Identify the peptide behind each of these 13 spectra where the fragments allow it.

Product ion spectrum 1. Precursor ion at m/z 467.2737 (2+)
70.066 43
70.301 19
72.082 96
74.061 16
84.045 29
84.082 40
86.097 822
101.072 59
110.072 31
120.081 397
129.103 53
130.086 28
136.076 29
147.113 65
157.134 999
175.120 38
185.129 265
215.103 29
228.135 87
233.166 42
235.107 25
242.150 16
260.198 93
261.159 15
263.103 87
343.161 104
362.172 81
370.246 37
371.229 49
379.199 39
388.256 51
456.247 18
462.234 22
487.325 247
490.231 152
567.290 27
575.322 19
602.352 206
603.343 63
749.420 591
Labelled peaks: 147.113 (y(1)), 260.198 (y(2)), 388.256 (y(3)), 487.325 (y(4)), 602.352 (y(5)), 749.420 (y(6)), 185.129 (b(2)), 129.103 (y(1)-H2O), 130.086 (y(1)-NH3), 370.246 (y(3)-H2O), 371.229 (y(3)-NH3), 157.134 (a(2)), 215.103 (int DV), 228.135 (int VQ), 233.166 (int LF-CO), 235.107 (int FD-CO), 242.150 (int QI), 261.159 (int LF), 263.103 (int FD), 343.161 (int DVQ), 362.172 (int FDV), 456.247 (int DVQI), 490.231 (int FDVQ), 72.082 (imm(V)), 84.045 (imm(Q-NH3)), 84.082 (imm(K-NH3)), 86.097 (imm(L/I)), 101.072 (imm(Q)), 120.081 (imm(F))
Likeliest peptide: ALFDVQIK [secure, 98%]
Modified residues: none
Mass error: -0.3 ppm
Precursor neutral mass: 932.533 Da

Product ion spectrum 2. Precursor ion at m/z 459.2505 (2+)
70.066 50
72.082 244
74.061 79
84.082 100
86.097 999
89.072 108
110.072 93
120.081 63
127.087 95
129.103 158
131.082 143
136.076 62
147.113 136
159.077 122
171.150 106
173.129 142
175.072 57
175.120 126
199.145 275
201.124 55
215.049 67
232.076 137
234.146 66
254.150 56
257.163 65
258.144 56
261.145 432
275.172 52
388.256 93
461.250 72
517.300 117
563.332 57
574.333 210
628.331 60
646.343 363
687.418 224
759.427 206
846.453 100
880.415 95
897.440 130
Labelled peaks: 147.113 (y(1)), 275.172 (y(2)), 388.256 (y(3)), 517.300 (y(4)), 646.343 (y(5)), 759.427 (y(6)), 846.453 (y(7)), 159.077 (b(2)), 129.103 (y(1)-H2O), 257.163 (y(2)-H2O), 258.144 (y(2)-NH3), 628.331 (y(5)-H2O), 254.150 (b(3)-H2O), 131.082 (a(2)), 173.129 (int SI-CO), 201.124 (int SI), 84.082 (imm(K-NH3)), 86.097 (imm(L/I))
Likeliest peptide: ASIEELQK [secure, 99%]
Modified residues: none
Mass error: -0.1 ppm
Precursor neutral mass: 916.486 Da

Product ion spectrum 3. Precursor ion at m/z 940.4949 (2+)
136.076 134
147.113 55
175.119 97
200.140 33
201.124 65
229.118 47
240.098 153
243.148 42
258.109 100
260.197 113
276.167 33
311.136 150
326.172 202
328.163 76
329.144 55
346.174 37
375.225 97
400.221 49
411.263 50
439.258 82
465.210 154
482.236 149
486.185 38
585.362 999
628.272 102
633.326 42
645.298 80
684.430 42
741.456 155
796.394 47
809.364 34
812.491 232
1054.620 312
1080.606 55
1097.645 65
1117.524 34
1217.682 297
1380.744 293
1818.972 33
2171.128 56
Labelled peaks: none
Likeliest peptide: none found
Precursor neutral mass: 1878.975 Da

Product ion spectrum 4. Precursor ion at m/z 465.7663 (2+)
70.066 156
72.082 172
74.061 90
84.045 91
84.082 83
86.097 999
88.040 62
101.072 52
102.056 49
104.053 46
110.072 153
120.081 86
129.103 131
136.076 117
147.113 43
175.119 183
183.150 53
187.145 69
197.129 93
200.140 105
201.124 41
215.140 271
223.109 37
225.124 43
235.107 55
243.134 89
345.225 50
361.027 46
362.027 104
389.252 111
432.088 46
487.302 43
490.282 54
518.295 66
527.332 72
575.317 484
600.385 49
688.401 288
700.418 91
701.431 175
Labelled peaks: 175.119 (y(1)), 389.252 (y(3)), 518.295 (y(4)), 575.317 (y(5)), 688.401 (y(6)), 243.134 (b(2)), 225.124 (b(2)-H2O), 102.056 (a(1)), 215.140 (a(2)), 74.061 (imm(T)), 84.045 (imm(E-H2O)), 86.097 (imm(L/I))
Likeliest peptide: ELLGETLR [uncertain, 45%]; ELIGETLR [uncertain, 45%]
These differ only by I and L, which have the same mass.
Precursor neutral mass: 929.518 Da

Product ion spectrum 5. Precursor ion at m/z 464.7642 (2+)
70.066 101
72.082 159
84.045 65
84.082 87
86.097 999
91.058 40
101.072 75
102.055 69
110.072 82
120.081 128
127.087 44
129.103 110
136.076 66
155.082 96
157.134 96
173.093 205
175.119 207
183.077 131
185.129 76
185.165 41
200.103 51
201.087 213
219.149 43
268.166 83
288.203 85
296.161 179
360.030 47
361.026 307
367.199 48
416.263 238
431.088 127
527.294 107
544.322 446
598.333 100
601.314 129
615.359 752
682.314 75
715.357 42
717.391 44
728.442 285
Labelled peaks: 175.119 (y(1)), 288.203 (y(2)), 416.263 (y(3)), 544.322 (y(4)), 615.359 (y(5)), 728.442 (y(6)), 201.087 (b(2)), 527.294 (y(4)-NH3), 598.333 (y(5)-NH3), 183.077 (b(2)-H2O), 296.161 (b(3)-H2O), 367.199 (b(4)-H2O), 102.055 (a(1)), 173.093 (a(2)), 157.134 (int AL-CO), 185.129 (int AL), 200.103 (int AQ), 84.045 (imm(E-H2O)), 86.097 (imm(L/I)), 101.072 (imm(Q))
Likeliest peptide: EALAQQLR [secure, 98%]
Modified residues: none
Mass error: +0.1 ppm
Protein match: LacI family DNA-binding transcriptional regulator (HWQ14_22165, A0A7H8UJY0)
Precursor neutral mass: 927.514 Da

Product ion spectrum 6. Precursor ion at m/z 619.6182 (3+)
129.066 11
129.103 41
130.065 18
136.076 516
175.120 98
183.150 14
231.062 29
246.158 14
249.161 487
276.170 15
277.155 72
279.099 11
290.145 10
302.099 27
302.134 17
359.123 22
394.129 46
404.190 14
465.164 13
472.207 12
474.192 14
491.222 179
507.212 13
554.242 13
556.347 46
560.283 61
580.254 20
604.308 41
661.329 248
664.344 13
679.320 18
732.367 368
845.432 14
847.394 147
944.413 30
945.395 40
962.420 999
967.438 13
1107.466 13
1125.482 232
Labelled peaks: none
Likeliest peptide: not identified
Precursor neutral mass: 1855.833 Da

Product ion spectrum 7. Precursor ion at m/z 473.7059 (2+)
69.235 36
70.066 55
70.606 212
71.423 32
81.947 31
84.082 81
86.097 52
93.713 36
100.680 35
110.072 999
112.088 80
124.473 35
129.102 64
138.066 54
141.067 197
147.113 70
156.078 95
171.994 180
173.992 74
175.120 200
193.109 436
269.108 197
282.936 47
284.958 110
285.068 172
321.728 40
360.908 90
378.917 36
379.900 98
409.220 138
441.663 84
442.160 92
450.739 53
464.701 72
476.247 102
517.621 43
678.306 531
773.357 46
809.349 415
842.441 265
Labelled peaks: 175.120 (y(1)), 476.247 (y(4)), 678.306 (y(6)), 809.349 (y(7)), 269.108 (b(2)), 464.701 (prec-H2O^2), 110.072 (imm(H)), 112.088 (imm(R-NH3))
Likeliest peptide: HMSDETAR [probable, 85%]; none of these [outside chance, 15%]
Modified residues: none
Mass error: -0.2 ppm
Precursor neutral mass: 945.397 Da

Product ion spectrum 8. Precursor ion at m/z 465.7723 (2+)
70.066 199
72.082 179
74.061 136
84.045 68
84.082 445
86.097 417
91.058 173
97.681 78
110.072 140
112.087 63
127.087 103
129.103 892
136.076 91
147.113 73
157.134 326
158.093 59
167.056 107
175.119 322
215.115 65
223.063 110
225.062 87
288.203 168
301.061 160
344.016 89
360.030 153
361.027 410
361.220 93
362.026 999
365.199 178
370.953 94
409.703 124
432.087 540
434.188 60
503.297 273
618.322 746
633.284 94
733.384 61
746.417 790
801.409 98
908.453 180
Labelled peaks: 175.119 (y(1)), 361.220 (y(3)), 503.297 (y(5)), 618.322 (y(6)), 746.417 (y(7)), 158.093 (y(1)-NH3), 365.199 (y(7)-NH3^2), 157.134 (a(2)), 72.082 (imm(V)), 84.082 (imm(K-NH3)), 86.097 (imm(L/I)), 112.087 (imm(R-NH3))
Likeliest peptide: ALKDAAVSR [probable, 95%]
Modified residues: none
Mass error: +0.7 ppm
Precursor neutral mass: 929.530 Da

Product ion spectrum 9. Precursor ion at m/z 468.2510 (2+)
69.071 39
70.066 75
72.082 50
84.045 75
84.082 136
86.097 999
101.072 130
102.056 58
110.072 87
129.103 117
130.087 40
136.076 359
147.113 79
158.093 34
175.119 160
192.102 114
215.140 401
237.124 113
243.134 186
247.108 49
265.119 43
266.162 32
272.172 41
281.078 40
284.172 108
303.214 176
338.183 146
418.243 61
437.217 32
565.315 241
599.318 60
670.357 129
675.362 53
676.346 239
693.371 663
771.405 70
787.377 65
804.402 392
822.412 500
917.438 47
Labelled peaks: 147.113 (y(1)), 303.214 (y(2)), 418.243 (y(3)), 565.315 (y(4)), 693.371 (y(5)), 822.412 (y(6)), 243.134 (b(2)), 129.103 (y(1)-H2O), 130.087 (y(1)-NH3), 675.362 (y(5)-H2O), 676.346 (y(5)-NH3), 338.183 (y(5)-H2O^2), 804.402 (y(6)-H2O), 215.140 (a(2)), 84.045 (imm(E-H2O)), 84.082 (imm(K-NH3)), 86.097 (imm(L/I)), 101.072 (imm(Q)), 102.056 (imm(E))
Likeliest peptide: IEQFDRK [secure, 98%]
Modified residues: none
Mass error: +0.2 ppm
Protein match: Phosphoribosylaminoimidazole-succinocarboxamide synthase (purC, A0ABD0BS70)
Precursor neutral mass: 934.487 Da

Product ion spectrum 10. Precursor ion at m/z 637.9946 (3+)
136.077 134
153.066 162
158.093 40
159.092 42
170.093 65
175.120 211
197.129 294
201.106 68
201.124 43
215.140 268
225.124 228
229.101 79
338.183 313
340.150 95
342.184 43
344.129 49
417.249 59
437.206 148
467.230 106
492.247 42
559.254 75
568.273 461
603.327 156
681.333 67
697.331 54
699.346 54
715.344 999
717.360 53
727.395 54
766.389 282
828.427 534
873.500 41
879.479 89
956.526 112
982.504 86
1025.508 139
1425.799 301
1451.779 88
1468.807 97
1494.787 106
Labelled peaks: none
Likeliest peptide: unknown
Precursor neutral mass: 1910.962 Da

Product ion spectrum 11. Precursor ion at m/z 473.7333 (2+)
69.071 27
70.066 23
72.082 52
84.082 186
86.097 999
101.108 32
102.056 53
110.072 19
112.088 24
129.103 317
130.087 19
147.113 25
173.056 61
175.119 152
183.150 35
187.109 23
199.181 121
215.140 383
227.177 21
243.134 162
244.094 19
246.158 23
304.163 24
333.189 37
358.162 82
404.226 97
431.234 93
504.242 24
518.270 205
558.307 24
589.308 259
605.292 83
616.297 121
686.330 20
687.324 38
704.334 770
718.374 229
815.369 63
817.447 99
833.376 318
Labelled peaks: 175.119 (y(1)), 246.158 (y(2)), 431.234 (y(4)), 518.270 (y(5)), 589.308 (y(6)), 704.334 (y(7)), 833.376 (y(8)), 243.134 (b(2)), 358.162 (b(3)), 686.330 (y(7)-H2O), 815.369 (y(8)-H2O), 215.140 (a(2)), 86.097 (imm(L/I)), 102.056 (imm(E)), 112.088 (imm(R-NH3))
Likeliest peptide: IEDASGQAR [secure, 99%]
Modified residues: none
Mass error: +0.5 ppm
Protein match: Mannose-6-phosphate isomerase (manA, A0A7H8UIN6)
Precursor neutral mass: 945.452 Da

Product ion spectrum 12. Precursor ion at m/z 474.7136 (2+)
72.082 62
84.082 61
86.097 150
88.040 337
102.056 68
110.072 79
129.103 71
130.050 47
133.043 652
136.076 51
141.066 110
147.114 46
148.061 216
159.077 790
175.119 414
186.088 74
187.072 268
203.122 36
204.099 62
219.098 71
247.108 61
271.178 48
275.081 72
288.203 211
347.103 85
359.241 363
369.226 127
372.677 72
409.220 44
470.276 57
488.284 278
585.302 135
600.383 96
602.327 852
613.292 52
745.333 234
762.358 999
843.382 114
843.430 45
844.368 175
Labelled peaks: 175.119 (y(1)), 288.203 (y(2)), 359.241 (y(3)), 488.284 (y(4)), 602.327 (y(5)), 762.358 (y(6)), 187.072 (b(2)), 347.103 (b(3)), 271.178 (y(2)-NH3), 470.276 (y(4)-H2O), 585.302 (y(5)-NH3), 745.333 (y(6)-NH3), 372.677 (y(6)-H2O^2), 88.040 (a(1)), 159.077 (a(2)), 275.081 (int C(+57.02)N), 86.097 (imm(L/I)), 102.056 (imm(E)), 133.043 (imm(C(cam)))
Likeliest peptide: DAC(+57.02)NEALR [secure, 98%]
Modified residues: carbamidomethylation on C3
Mass error: -0.5 ppm
Precursor neutral mass: 947.413 Da

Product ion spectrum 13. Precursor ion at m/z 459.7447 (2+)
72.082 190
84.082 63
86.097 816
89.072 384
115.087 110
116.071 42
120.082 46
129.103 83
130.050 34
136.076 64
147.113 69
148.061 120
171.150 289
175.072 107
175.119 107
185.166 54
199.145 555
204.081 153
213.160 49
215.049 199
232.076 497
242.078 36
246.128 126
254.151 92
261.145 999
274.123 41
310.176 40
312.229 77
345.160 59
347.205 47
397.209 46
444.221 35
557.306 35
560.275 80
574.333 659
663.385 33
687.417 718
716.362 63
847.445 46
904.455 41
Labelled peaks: 175.119 (y(1)), 347.205 (y(3)), 574.333 (y(5)), 687.417 (y(6)), 847.445 (y(7)), 232.076 (b(2)), 345.160 (b(3)), 444.221 (y(4)-NH3), 557.306 (y(5)-NH3), 204.081 (a(2)), 246.128 (int C(+57.02)I-CO), 274.123 (int C(+57.02)I), 86.097 (imm(L/I))
Likeliest peptide: AC(+57.02)ILNTAR [probable, 95%]
Modified residues: carbamidomethylation on C2
Mass error: -0.5 ppm
Precursor neutral mass: 917.475 Da

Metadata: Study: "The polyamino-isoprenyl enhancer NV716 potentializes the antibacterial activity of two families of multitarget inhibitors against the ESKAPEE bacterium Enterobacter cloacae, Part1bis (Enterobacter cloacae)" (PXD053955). organism=Enterobacter cloacae. Proteins were digested with trypsin. Spectra were acquired on Q Exactive Plus. Fragments with a clear isotope pattern were recalculated as singly charged ions.